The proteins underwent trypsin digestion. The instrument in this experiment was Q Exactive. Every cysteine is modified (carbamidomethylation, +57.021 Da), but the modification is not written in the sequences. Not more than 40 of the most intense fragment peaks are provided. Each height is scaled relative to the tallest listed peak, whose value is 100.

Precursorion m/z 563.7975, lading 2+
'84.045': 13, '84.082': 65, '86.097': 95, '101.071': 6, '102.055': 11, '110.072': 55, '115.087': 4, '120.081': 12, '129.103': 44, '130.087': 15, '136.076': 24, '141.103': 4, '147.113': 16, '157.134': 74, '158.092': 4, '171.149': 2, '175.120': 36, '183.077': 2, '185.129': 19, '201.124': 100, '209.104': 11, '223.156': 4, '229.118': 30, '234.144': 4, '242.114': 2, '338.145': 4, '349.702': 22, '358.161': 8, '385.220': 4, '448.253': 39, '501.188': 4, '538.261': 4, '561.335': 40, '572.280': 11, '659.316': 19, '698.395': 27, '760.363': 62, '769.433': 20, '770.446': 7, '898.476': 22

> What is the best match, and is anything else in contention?
DIEAHISSVR
Probability correct: 0.99
Lower-ranked matches: none found

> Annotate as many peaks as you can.
| m/z | ion |
|---|---|
| 84.045 | imm. E-H2O |
| 86.097 | imm. L/I |
| 102.055 | imm. E |
| 110.072 | imm. H |
| 158.092 | y1-NH3 |
| 175.120 | y1 |
| 201.124 | a2 |
| 209.104 | internal AH |
| 229.118 | b2 |
| 338.145 | internal EAH |
| 349.702 | y6^2 |
| 358.161 | b3 |
| 385.220 | y7^2 |
| 448.253 | y4 |
| 561.335 | y5 |
| 698.395 | y6 |
| 769.433 | y7 |
| 898.476 | y8 |

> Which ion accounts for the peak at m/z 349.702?
That's y6^2 at m/z 349.702, in other words the last 6 residues (HISSVR), charge 2+.